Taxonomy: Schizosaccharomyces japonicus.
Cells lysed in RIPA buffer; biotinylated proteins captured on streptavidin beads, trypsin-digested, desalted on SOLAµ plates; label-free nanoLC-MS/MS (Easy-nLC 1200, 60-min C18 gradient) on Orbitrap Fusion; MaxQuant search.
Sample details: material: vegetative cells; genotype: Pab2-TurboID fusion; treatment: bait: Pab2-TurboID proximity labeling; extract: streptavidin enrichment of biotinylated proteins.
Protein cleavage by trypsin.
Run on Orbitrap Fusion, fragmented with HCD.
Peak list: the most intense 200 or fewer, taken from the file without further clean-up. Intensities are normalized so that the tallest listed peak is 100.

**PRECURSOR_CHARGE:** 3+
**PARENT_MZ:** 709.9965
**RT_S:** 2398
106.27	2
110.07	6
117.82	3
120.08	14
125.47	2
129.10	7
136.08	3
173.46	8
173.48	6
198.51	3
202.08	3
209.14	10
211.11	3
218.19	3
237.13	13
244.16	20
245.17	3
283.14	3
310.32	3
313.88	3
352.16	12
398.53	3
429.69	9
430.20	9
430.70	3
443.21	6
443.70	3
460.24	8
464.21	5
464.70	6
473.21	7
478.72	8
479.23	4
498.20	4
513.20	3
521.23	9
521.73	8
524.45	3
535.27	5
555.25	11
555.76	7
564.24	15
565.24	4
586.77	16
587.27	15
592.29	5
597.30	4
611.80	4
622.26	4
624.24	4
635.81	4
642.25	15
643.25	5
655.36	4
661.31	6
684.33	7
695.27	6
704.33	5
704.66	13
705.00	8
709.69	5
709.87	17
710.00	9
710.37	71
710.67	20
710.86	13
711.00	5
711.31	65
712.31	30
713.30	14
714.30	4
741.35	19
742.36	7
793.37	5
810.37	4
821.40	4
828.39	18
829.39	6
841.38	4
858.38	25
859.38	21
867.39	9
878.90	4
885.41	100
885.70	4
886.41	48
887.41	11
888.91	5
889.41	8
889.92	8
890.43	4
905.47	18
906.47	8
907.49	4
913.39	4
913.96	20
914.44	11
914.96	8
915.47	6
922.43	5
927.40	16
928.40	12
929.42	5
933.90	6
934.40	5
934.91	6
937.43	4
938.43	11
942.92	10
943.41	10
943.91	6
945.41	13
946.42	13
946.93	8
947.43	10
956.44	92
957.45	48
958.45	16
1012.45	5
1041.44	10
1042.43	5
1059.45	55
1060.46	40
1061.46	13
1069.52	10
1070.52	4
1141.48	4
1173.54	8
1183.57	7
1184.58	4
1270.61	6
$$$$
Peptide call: HVDPDFFSNLAGSGSHSEPK (99%)
PTMs: none
Formula: C93H134N26O32
Share of listed intensity explained: 62%
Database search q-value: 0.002
Source protein: Reticulon-like protein (rtn1, B6JZ25)
Position in protein: 59-78
Taxon: Schizosaccharomyces japonicus
Specificity: one end was not made by the enzyme
Matched peaks:
mz,ion
110.07,Imm-H
120.08,Imm-F
129.10,y1-H2O
202.08,int. SN
209.14,a2
237.13,b2
244.16,y2
245.17,y2 isotope
352.16,b3
429.69,b7^2
430.20,b7^2 isotope
443.21,y9^2
443.70,y9^2 isotope
460.24,y4
464.21,b8-H2O^2
464.70,b8-H2O^2 isotope
473.21,b8^2
478.72,y10^2
479.23,y10^2 isotope
521.23,b9-H2O^2
521.73,b9-H2O^2 isotope
535.27,y11^2
564.24,b5
586.77,b10^2
587.27,b10^2 isotope
592.29,y12^2
597.30,y5
635.81,y13^2
684.33,y6
704.33,p-NH3^3
741.35,y7
742.36,y7 isotope
810.37,y8-H2O
828.39,y8
829.39,y8 isotope
858.38,b7
859.38,b7 isotope
867.39,y9-H2O
885.41,y9
886.41,y9 isotope
887.41,y9 2nd isotope
888.91,y17^2
927.40,b8-H2O
928.40,b8-H2O isotope
933.90,b18-H2O^2
934.40,b18-H2O^2 isotope
934.91,b18-H2O^2 2nd isotope
937.43,y18-H2O^2
938.43,y10-H2O
942.92,b18^2
943.41,b18^2 isotope
943.91,b18^2 2nd isotope
945.41,b8
946.42,b8 isotope
956.44,y10
957.45,y10 isotope
958.45,y10 2nd isotope
1041.44,b9-H2O
1042.43,b9-NH3
1059.45,b9
1060.46,b9 isotope
1061.46,b9 2nd isotope
1069.52,y11
1070.52,y11 isotope
1183.57,y12
1270.61,y13